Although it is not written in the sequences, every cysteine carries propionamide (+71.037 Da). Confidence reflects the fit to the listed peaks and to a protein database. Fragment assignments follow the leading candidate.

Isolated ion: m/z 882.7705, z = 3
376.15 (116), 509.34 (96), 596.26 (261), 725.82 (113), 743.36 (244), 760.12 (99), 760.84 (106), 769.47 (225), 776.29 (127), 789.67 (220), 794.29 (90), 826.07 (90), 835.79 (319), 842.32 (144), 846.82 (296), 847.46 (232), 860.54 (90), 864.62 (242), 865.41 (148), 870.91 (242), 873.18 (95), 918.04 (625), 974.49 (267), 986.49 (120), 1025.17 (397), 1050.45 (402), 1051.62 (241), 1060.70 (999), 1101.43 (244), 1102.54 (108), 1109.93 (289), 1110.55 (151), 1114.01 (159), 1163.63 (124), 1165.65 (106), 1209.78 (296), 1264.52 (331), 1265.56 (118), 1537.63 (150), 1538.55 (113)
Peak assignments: 509.34 b5-H2O | 760.84 y14++ | 789.67 y15++ | 846.82 y16++ | 870.91 b18++ | 918.04 y18++ | 974.49 y19++ | 1025.17 y20++ | 1050.45 y10 | 1051.62 y10 isotope | 1060.70 y21++ | 1109.93 y22++ | 1163.63 y11 | 1209.78 y24++
Sequence: EVAQVATIAAN(deam)GDNKIGSDIAEAMEK - 85%
Formula: C110H184N30O43S; Precursor mass error: +1.6 ppm; Intensity explained: 52%; Cleavages seen: 12 of 25; Measured neutral mass: 2645.290 Da; Order taken from the database: E1-V2, A3-Q4, D13-K15, G17-S18, D19-K26

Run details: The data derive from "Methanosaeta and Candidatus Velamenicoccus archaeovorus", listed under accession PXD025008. Experimental condition: run type: fraction series; organism: Methanosaeta and Candidatus Velamenicoccus archaeovorus (enrichment culture); material: cells; medium: methanogenic medium with limonene as carbon source; fraction: gel slice 02. Digestion protease: trypsin. Acquisition details: instrument LTQ Orbitrap Velos, fragmentation CID. Low-resolution MS/MS; allow 0.5 m/z on fragment masses.